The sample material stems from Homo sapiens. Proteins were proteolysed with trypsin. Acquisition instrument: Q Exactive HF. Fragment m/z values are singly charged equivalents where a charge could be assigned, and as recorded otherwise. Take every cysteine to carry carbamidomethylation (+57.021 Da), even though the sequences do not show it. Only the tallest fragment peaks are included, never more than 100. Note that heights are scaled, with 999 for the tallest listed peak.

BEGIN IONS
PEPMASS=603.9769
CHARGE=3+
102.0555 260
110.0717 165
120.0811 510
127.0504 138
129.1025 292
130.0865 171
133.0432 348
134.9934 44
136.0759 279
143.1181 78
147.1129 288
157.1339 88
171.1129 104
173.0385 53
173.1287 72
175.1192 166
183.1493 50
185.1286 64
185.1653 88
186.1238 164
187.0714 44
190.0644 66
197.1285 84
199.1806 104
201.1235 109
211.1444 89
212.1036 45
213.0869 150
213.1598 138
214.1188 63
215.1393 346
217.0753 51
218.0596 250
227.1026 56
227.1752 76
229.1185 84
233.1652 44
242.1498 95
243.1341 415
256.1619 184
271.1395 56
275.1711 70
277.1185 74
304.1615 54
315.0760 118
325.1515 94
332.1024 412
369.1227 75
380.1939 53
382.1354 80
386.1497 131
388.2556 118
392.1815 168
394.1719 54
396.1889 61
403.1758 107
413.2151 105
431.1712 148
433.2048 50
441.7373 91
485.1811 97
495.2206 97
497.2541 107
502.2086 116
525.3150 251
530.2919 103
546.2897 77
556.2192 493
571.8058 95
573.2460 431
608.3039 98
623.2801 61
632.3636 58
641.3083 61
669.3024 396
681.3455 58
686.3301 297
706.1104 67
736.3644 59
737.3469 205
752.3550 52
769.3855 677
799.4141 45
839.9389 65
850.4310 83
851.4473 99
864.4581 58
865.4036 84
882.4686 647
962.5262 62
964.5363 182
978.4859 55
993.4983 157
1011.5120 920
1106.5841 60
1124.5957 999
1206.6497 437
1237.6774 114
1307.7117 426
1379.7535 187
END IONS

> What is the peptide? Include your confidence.
- CGNVAAILELDEHLQK (confidence 99%)

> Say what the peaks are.
102.0555 [Imm-E]; 110.0717 [Imm-H]; 129.1025 [y1-H2O]; 130.0865 [y1-NH3]; 133.0432 [a1]; 143.1181 [internal VA-CO]; 147.1129 [y1]; 157.1339 [internal AI-CO]; 171.1129 [internal VA]; 185.1286 [internal AI]; 186.1238 [internal NV-CO]; 190.0644 [a2]; 199.1806 [internal IL-CO]; 201.1235 [internal LD-CO]; 214.1188 [internal NV]; 215.1393 [internal LE-CO]; 218.0596 [b2]; 227.1752 [internal IL]; 229.1185 [internal LD]; 242.1498 [internal LQ]; 243.1341 [internal LE]; 271.1395 [internal GNV]; 275.1711 [y2]; 315.0760 [b3-NH3]; 332.1024 [b3]; 380.1939 [internal EHL]; 382.1354 [internal DEH]; 388.2556 [y3]; 403.1758 [a4]; 431.1712 [b4]; 441.7373 [y7^2]; 485.1811 [b5-NH3]; 495.2206 [internal LDEH]; 497.2541 [y8-H2O^2]; 502.2086 [b5]; 525.3150 [y4]; 556.2192 [b6-NH3]; 573.2460 [b6]; 669.3024 [b7-NH3]; 686.3301 [b7]; 752.3550 [y6-NH3]; 769.3855 [y6]; 799.4141 [b8]; 864.4581 [y7-H2O]; 882.4686 [y7]; 993.4983 [y8-H2O]; 1011.5120 [y8]; 1106.5841 [y9-H2O]; 1124.5957 [y9]; 1237.6774 [y10]; 1379.7535 [y12]

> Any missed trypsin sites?
No.